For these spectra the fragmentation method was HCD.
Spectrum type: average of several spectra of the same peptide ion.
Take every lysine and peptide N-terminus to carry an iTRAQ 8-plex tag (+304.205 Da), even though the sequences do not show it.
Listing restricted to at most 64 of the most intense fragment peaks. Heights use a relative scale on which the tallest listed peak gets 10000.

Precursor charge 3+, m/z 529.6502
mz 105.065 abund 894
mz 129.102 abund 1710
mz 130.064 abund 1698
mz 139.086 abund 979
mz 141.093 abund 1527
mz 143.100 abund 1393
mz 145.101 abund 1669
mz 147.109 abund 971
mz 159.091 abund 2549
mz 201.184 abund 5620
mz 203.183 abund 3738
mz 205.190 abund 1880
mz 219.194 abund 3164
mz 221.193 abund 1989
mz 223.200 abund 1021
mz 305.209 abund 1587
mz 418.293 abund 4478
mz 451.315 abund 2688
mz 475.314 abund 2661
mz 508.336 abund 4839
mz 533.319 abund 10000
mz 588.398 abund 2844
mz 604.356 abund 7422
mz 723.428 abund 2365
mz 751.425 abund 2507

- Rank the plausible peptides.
  LDAFLSQGK
Probability correct: 99%

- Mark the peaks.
  451.315 = y(1) | 508.336 = y(2) | 723.428 = y(4) | 418.293 = b(1) | 533.319 = b(2) | 604.356 = b(3) | 751.425 = b(4) | 305.209 = tag ion

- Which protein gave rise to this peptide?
  UTP--glucose-1-phosphate uridylyltransferase 1 (UGP1, P57751), residues 206 to 214.